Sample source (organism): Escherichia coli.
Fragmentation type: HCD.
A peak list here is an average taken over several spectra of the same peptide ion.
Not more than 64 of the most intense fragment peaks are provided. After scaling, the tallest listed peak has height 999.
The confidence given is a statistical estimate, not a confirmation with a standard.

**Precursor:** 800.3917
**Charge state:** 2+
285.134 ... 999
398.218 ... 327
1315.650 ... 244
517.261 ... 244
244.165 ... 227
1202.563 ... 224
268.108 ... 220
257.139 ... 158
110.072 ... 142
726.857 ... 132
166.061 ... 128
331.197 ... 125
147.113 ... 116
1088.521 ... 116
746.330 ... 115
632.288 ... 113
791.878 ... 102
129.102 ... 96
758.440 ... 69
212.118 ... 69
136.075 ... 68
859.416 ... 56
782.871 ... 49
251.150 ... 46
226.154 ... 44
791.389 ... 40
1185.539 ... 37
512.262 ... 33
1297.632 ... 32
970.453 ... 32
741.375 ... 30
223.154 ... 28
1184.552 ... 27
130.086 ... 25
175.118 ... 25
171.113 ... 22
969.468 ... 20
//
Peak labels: {"y1+ +K": 147.113, "y2+ +P": 244.165, "y3+ +S": 331.197, "y5+ +GE": 517.261, "y6+ +N[+0.9840]": 632.288, "y7+ +N": 746.330, "y8+ +L": 859.416, "y10+ +TQ": 1088.521, "y11+ +N": 1202.563, "y12+ +L": 1315.650, "y13++ +H": 726.857, "b2+ +FH": 285.134, "b3+ +L": 398.218, "b4+ +N": 512.262, "y1-H2O+": 129.102, "y1-NH3+": 130.086, "y2-H2O+": 226.154, "y9-H2O+": 969.468, "y9-NH3+": 970.453, "y11-H2O+": 1184.552, "y11-NH3+": 1185.539, "y12-H2O+": 1297.632, "a2+": 257.139, "prec-H2O++": 791.389, "prec-NH3++": 791.878, "int(HL-CO)": 223.154, "int(HL)": 251.150, "immonium H": 110.072}
Top hit: FHLNTQLNN[+0.9840]GESPK
Est. probability: 0.98
Lower-ranked matches: none
Formula: C69H106N20O24 | Share of listed intensity explained: 85% | Bond coverage: 11 of 13 | Species: Escherichia coli